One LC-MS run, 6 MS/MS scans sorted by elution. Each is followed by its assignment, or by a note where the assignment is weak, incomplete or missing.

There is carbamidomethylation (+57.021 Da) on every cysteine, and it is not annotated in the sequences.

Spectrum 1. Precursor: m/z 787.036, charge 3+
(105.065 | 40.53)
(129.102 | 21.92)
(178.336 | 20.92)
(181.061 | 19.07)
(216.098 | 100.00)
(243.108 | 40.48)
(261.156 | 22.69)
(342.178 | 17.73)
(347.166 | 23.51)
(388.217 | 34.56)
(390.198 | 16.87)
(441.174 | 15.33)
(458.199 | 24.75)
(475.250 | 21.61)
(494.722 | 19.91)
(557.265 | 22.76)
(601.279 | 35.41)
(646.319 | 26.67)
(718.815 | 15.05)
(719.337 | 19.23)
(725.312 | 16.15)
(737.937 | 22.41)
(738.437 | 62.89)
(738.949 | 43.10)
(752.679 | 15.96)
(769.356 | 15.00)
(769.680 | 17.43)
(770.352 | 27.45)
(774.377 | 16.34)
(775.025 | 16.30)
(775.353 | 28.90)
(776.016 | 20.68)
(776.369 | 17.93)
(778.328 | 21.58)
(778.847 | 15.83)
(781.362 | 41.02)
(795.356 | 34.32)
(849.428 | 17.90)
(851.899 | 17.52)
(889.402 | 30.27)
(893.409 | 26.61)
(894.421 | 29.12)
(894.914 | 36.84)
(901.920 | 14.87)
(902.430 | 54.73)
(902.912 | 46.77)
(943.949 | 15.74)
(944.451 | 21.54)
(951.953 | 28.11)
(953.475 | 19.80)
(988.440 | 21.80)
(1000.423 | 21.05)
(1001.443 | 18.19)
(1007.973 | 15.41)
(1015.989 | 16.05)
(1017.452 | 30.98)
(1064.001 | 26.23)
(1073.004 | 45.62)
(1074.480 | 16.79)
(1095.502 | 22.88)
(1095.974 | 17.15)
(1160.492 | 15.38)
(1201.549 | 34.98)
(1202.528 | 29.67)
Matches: no confident match

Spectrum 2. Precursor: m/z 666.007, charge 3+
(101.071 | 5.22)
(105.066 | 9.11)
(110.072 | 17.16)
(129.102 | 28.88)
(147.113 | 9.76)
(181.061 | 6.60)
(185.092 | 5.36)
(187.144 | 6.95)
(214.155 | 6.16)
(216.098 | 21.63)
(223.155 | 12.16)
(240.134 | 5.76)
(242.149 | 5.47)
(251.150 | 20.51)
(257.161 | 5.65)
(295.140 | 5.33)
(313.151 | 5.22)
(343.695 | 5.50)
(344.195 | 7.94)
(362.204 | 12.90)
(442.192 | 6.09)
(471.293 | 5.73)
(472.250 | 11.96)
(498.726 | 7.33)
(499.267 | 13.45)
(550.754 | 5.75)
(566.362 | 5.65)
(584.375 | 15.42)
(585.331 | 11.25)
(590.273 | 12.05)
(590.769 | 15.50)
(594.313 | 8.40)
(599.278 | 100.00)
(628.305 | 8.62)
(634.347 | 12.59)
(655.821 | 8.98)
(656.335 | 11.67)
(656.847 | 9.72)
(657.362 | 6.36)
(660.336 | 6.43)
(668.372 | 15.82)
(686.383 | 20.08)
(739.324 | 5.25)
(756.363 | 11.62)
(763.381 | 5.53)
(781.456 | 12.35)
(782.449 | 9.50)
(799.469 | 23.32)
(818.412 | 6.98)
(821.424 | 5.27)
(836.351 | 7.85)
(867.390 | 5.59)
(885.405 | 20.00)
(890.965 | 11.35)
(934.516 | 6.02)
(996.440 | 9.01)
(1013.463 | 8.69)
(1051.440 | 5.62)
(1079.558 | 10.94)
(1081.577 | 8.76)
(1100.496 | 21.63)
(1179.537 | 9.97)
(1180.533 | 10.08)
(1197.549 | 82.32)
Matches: {"SQKQITIPSQEQEHSQK": 0.99}
Share of listed intensity explained: 77%
Explained peaks: imm(Q) (101.07); imm(H) (110.07); y1-H2O (129.10); y1 (147.11); PS internal (185.09); QI-CO internal (214.16); b2 (216.10); QI internal (242.15); y2-H2O (257.16); PSQ-H2O internal (295.14); PSQ internal (313.15); b6++ (343.70); b3 (344.20); y3 (362.20); PSQE internal (442.19); KQIT internal (471.29); b4 (472.25); y8-NH3++ (498.73); y4 (499.27); y9++ (550.75); b5 (585.33); y10-H2O++ (590.27); y10-NH3++ (590.77); y15+++ (594.31); y10++ (599.28); y5 (628.31); y11++ (655.82); p-NH3+++ (660.34); b6-H2O (668.37); b6 (686.38); y6 (756.36); b7-H2O (781.46); b7-NH3 (782.45); b7 (799.47); y7-H2O (867.39); y7 (885.41); y15++ (890.97); y8-NH3 (996.44); y8 (1013.46); y9 (1100.50); y10-H2O (1179.54); y10-NH3 (1180.53); y10 (1197.55)

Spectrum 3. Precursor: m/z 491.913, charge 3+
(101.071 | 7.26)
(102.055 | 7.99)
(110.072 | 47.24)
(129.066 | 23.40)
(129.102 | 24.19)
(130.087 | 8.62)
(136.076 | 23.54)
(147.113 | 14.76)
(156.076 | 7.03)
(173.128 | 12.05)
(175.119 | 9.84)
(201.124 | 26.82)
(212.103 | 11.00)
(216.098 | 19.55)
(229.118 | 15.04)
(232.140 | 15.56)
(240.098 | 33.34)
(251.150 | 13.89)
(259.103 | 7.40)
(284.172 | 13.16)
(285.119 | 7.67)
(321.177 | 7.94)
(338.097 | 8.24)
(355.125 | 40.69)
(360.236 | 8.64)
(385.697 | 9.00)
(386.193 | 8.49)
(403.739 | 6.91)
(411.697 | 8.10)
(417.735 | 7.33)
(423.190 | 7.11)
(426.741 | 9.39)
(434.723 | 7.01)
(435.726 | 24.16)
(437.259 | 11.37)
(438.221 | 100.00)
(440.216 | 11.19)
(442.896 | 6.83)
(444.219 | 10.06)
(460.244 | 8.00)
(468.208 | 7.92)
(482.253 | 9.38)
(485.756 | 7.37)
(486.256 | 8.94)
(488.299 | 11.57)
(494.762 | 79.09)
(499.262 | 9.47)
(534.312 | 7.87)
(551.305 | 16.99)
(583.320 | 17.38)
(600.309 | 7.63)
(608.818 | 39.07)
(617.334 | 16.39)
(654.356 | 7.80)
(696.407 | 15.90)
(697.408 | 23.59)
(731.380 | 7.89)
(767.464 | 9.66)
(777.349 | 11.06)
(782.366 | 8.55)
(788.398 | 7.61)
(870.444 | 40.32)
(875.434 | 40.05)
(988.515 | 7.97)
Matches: no peptide assigned

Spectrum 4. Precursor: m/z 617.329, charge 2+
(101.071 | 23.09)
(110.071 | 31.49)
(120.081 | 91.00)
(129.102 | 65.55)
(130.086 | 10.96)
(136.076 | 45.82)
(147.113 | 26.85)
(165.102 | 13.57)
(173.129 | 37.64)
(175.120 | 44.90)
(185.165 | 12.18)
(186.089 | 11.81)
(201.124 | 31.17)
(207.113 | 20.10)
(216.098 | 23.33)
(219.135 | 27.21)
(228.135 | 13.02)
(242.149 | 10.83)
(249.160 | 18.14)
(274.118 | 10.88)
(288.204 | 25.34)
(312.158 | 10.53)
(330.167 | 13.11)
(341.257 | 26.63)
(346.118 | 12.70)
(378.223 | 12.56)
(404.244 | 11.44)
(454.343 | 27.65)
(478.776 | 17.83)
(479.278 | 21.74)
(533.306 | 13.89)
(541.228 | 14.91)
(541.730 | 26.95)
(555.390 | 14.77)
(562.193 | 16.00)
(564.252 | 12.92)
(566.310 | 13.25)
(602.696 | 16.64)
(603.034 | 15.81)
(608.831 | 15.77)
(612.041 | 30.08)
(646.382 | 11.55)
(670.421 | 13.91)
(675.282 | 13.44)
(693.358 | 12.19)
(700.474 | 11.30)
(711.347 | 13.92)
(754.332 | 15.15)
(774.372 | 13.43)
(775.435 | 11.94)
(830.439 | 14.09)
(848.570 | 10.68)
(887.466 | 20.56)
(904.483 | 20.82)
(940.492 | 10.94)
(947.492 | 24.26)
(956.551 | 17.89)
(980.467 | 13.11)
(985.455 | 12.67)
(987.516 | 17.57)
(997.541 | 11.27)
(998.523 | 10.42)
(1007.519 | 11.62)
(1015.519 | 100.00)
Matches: {"KIVITDCGQLS": 0.99}
Share of listed intensity explained: 26%
Explained peaks: imm(Q) (101.07); y2-H2O (201.12); y2 (219.14); y3-NH3 (330.17); b3 (341.26); CGQ internal (346.12); b4 (454.34); b5 (555.39); y5 (564.25); p-NH3++ (608.83); b6 (670.42); b7 (830.44); b8 (887.47); b9 (1015.52)

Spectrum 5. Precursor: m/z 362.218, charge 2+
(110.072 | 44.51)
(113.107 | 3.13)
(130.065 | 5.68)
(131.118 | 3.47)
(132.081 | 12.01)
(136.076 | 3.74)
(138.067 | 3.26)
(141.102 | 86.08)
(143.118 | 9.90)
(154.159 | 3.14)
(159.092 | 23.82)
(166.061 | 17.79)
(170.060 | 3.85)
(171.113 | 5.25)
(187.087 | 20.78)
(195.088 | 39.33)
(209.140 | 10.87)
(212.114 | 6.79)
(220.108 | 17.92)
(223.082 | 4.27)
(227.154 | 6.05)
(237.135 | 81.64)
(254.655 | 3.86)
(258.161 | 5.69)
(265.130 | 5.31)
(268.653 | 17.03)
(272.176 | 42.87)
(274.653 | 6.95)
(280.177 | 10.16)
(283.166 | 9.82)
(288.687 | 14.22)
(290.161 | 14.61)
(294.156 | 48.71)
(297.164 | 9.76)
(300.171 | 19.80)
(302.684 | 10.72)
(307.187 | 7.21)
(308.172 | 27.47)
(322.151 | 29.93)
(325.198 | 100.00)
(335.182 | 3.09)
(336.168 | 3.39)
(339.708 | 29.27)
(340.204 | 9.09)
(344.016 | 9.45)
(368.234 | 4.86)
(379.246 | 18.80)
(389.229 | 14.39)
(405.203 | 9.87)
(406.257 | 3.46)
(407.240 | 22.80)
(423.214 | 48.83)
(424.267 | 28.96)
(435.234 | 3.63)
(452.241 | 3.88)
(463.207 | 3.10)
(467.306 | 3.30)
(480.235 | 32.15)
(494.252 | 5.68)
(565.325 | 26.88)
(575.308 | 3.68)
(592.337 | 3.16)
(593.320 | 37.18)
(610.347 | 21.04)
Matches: unidentified

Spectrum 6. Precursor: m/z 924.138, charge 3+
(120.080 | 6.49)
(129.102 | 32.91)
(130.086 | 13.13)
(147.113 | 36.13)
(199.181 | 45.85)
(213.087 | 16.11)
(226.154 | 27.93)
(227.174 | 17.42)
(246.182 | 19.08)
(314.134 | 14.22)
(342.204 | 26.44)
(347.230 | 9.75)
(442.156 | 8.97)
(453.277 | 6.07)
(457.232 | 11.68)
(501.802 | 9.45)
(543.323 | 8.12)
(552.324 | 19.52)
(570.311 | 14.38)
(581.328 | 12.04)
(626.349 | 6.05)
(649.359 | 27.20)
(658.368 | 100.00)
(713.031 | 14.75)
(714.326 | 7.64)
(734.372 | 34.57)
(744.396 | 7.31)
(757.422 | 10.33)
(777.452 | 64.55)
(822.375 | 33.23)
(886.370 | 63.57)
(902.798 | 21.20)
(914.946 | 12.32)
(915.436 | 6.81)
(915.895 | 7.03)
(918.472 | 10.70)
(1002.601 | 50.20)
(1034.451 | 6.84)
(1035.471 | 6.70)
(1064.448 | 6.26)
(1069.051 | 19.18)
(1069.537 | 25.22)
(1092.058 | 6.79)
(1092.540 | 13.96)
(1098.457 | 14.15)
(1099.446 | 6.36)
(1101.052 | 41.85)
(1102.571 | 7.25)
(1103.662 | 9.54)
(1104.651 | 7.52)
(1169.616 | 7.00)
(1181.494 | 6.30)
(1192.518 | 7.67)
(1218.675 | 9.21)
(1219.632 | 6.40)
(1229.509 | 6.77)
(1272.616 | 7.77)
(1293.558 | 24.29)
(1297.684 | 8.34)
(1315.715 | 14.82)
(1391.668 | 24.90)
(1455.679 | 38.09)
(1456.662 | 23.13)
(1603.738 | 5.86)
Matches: {"LLDLDPRPTM[Oxidation]DGDPDTPKPVSFTVK": 0.99}
Share of listed intensity explained: 64%
Explained peaks: imm(F) (120.08); y1-H2O (129.10); y1-NH3 (130.09); y1 (147.11); a2 (199.18); DP internal (213.09); PK internal (226.15); b2 (227.17); y2 (246.18); PDT internal (314.13); b3 (342.20); y3 (347.23); y8++ (453.28); LDLD internal (457.23); y9++ (501.80); y10-H2O++ (543.32); y10++ (552.32); b5 (570.31); y5 (581.33); b6-H2O (649.36); y12++ (658.37); PRPTM[Oxidation]D internal (714.33); y14++ (744.40); y7 (777.45); p-NH3+++ (918.47); y9 (1002.60); y20-CH4SO++ (1069.05); y20-NH3++ (1092.54); y20++ (1101.05); y11 (1218.68); b11-CH4SO (1219.63); y23++ (1272.62); y12 (1315.72); b13 (1455.68)

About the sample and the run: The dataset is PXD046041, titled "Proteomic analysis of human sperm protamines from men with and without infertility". Source organism: Homo sapiens. Recorded for this sample: material: sperm; extract: acid-extracted protamines, gel bands of protamine 1 and 2. Protease: trypsin. Instrument for these spectra: Orbitrap Fusion Lumos.